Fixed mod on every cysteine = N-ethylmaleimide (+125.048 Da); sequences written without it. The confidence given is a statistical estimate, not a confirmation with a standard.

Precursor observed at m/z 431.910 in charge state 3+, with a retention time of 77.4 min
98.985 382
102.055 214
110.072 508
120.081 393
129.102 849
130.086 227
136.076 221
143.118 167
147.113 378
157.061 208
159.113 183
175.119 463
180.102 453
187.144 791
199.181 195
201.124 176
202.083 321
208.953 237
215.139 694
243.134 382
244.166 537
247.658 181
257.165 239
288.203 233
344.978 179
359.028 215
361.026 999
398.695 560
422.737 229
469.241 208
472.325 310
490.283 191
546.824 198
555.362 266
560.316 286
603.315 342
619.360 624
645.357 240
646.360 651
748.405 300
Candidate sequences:
1. SNLKDIEHIPK: 0.99
Mods: none; Calculated monoisotopic mass: 1292.7089 Da; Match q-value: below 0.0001; Protein: N-terminal kinase-like protein (yata, Q9VAH7); Neutral mass: 1292.708 Da
Peaks accounted for: 147.11 [y(1)], 244.17 [y(2)], 247.66 [y(4)(2+)], 490.28 [y(8)(2+)], 546.82 [y(9)(2+)], 202.08 [b(2)], 469.24 [b(8)(2+)], 129.10 [y(1)-H2O], 130.09 [y(1)-NH3], 102.06 [imm(E)], 110.07 [imm(H)]

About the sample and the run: Organism(s): Drosophila melanogaster. The sample: strain: S2R+; material: cells; genotype: control knockdown (lacZ dsRNA). Proteins were proteolysed with trypsin. Spectra were recorded on Q Exactive Plus using HCD fragmentation.